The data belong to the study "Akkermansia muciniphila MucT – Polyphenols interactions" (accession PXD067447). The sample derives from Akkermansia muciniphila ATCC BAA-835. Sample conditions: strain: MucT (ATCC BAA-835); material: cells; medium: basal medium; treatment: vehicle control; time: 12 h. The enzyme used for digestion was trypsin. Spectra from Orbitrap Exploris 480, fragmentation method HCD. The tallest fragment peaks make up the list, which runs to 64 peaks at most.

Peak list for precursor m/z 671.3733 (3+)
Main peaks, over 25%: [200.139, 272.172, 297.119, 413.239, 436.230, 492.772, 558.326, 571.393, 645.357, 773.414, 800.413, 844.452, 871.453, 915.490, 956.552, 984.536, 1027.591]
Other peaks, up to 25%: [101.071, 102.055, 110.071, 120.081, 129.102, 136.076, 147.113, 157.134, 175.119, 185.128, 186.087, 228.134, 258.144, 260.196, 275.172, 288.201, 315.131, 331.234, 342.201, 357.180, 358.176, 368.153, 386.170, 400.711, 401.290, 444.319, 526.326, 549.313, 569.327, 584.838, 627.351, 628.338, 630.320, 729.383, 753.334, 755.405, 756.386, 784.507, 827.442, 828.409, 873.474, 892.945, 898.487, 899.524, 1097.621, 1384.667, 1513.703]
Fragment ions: {"y1 +K": 147.113, "y2 +Q": 275.172, "y5 +PSV": 558.326, "y6 +S": 645.357, "y7 +Q": 773.414, "y8 +A": 844.452, "y9 +A": 915.490, "b5^2+": 258.144, "b7 +DV": 729.383, "b8 +A": 800.413, "b8^2+": 400.711, "b9 +A": 871.453, "b9^2+": 436.230, "b10 +L": 984.536, "b10^2+": 492.772, "b11 +L": 1097.621, "b11^2+": 549.313, "b12^2+ +A": 584.838, "y1-H2O": 129.102, "y6-H2O": 627.351, "y7-H2O": 755.405, "y7-NH3": 756.386, "int(AL-CO)": 157.134, "int(AL)": 185.128, "int(VQ-CO)": 200.139, "int(VQ)": 228.134, "int(ADVA)": 357.180, "Imm-Q": 101.071}
Leading candidate: KDVTADVAALLAAQSPSVQK
How sure: 0.99
Other candidates: none in contention
Precursor mass error: +1.5 ppm
Explained intensity: 55%
Bonds covered: 12 of 19
Source protein: General substrate transporter (Amuc_0419, B2UNE5)
Protein positions: 377-396
Species: Akkermansia muciniphila
Order taken from the database: K1-A5, D6-V7, P16-V18